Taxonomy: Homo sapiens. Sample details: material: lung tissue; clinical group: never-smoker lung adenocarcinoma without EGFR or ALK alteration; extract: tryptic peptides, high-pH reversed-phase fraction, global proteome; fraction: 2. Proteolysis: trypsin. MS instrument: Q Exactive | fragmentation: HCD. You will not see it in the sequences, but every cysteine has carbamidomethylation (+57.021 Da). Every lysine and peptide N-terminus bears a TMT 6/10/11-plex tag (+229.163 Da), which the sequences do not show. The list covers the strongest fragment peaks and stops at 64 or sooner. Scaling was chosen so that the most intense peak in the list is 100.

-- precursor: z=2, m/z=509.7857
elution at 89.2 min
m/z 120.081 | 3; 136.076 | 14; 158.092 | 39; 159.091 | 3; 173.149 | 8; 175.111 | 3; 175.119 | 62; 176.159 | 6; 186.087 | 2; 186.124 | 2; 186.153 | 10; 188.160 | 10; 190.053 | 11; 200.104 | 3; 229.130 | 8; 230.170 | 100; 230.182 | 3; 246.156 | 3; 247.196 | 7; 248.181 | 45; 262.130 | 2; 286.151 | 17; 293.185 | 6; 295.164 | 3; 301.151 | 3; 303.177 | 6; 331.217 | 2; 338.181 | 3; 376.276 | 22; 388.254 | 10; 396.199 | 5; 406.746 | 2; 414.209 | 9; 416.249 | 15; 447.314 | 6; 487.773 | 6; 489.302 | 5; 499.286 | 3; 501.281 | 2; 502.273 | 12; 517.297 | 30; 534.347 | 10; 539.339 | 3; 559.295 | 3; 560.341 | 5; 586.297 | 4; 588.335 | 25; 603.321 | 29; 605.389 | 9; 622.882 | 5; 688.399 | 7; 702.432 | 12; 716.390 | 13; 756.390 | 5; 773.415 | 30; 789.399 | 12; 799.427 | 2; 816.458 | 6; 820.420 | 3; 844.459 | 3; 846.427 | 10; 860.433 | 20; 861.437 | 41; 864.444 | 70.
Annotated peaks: {"y1-NH3": 158.09, "imm(W)": 159.09, "y1": 175.12, "int QG": 186.09, "int AQ": 200.10, "y2-NH3": 229.13, "tag ion": 230.17, "y2": 246.16, "y3-NH3": 286.15, "int TAQ": 301.15, "y3": 303.18, "a1": 388.25, "y4-NH3": 414.21, "b1": 416.25, "a2": 489.30, "b2-H2O": 499.29, "y5": 502.27, "b2": 517.30, "a3": 560.34, "y6-NH3": 586.30, "b3": 588.34, "y6": 603.32, "a4": 688.40, "b4": 716.39, "b5-NH3": 756.39, "b5": 773.42, "a6": 816.46, "b6": 844.46}
Best match: WTAQGAR
Confidence: 0.80
Observed mass: 1017.557 Da